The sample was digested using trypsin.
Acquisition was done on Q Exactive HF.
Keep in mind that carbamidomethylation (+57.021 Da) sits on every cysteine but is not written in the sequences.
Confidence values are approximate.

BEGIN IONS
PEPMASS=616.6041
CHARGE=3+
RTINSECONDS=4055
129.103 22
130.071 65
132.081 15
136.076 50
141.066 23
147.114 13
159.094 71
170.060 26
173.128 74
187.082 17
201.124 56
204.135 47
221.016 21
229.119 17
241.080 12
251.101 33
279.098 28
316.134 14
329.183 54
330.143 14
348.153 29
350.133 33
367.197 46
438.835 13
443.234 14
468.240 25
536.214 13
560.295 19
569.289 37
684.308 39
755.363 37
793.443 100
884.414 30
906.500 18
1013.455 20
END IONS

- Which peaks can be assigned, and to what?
  147.114 [y1 +K] | 204.135 [y2 +G] | 367.197 [y3 +Y] | 468.240 [y4 +T] | 569.289 [y5 +T] | 684.308 [y6 +D] | 755.363 [y7 +A] | 884.414 [y8 +E] | 1013.455 [y9 +E] | 129.103 [y1-H2O] | 536.214 [internal DYAW] | 136.076 [Imm-Y] | 159.094 [Imm-W]

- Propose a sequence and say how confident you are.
  ADIDYAWEEADTTYGK
Match probability: 99%

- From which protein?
  Small ribosomal subunit protein uS3 (rpsC, Q04MN0, Streptococcus pneumoniae), residues 179 to 194.